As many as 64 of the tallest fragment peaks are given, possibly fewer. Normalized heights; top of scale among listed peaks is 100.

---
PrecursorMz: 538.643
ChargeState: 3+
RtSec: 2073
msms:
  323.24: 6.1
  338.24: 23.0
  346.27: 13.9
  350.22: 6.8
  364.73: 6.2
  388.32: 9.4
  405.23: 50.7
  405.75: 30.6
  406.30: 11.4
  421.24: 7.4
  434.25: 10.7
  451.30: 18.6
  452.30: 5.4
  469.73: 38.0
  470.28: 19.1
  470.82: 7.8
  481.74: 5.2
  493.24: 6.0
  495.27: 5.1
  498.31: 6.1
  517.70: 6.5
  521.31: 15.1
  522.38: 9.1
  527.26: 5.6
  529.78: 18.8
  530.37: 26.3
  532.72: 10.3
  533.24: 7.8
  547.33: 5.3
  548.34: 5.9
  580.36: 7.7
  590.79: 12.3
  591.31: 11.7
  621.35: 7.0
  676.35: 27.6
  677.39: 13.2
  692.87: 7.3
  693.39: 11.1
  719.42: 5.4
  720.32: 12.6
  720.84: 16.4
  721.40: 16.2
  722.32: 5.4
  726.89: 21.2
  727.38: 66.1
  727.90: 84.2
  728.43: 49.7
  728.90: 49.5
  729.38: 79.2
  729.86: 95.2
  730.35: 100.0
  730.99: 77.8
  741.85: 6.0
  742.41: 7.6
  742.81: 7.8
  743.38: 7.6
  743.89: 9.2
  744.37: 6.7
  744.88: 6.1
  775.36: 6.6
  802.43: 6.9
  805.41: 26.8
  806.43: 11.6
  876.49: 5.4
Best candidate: (tmtpro)-EIEEAMK(tmtpro)R, probability 90%
PTMs: a TMTpro tag on the N-terminus and a TMTpro tag on K7
Monoisotopic mass: 1612.9104 Da
Backbone bonds with an ion: 6 of 7
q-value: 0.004
Protein match: Serine/arginine-rich splicing factor 11 (SRSF11, Q05519)
Taxon: Homo sapiens
Measured neutral mass: 1612.907 Da
Residues the ladder does not order: M6-K7
Explained peaks: 405.23 = y4++, 469.73 = y5++ +E, 590.79 = y7++ +IE, 434.25 = b1 +(tmtpro)-E, 547.33 = b2 +I, 676.35 = b3 +E, 805.41 = b4 +E, 876.49 = b5 +A, 720.84 = b7++ +MK(tmtpro), 721.40 = y3-NH3, 532.72 = precursor-H2O+++, 677.39 = b3 M+1, 722.32 = y3-NH3 M+1, 806.43 = b4 M+1

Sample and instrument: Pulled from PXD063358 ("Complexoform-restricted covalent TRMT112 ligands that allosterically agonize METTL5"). organism=Homo sapiens. Sample details: strain: Ramos; material: cells; extract: streptavidin enrichment of probe-labelled proteins (protein-directed ABPP); method: TMT multiplex, MS3, Orbitrap; multiplexed conditions: DMSO or competitors FWG-1A, FWG-1B, FWG-2A, FWG-2B (50 µM, 3 h) followed by alkyne probes FWG-3A, FWG-3B, FWG-4A, FWG-4B (10 µM, 1 h); fraction: 05. The sample was digested using trypsin. MS2 fragmentation method: CID. Fragment m/z values are accurate only to about 0.5.